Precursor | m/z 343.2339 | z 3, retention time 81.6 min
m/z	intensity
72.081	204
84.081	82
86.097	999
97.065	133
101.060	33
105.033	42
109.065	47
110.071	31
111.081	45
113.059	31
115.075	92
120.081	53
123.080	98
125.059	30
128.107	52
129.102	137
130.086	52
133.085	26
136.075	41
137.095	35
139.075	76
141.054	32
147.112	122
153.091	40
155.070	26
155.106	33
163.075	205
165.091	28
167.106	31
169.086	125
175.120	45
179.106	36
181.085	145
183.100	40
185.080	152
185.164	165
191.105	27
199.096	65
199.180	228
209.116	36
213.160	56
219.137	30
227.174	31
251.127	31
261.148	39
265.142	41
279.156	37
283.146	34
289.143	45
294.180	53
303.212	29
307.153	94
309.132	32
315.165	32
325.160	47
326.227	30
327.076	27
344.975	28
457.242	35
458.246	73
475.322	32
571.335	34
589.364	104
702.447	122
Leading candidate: LIVLNSLKK
Estimated probability: 80%
Also possible: LLVLNSLKK (15%)
Observed mass: 1026.680 Da
Peaks accounted for for the first candidate: Imm-V 72.08 | Imm-K-NH3 84.08 | Imm-L/I 86.10 | y1-H2O 129.10 | y1-NH3 130.09 | y1 147.11 | a2 199.18 | b2 227.17 | int. LNS 315.17 | y4 475.32 | y5 589.36 | y6 702.45

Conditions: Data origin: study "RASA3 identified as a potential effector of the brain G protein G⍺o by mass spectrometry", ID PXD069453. Organism of origin: Mus musculus. Conditions of this sample: material: whole brain lysate immunoprecipitate; treatment: anti-Gαo IP, GDP; dose: 100 µM nucleotide; extract: gel plug in-gel tryptic digest. Peptides were produced with trypsin as the protease. Run on Q Exactive Plus.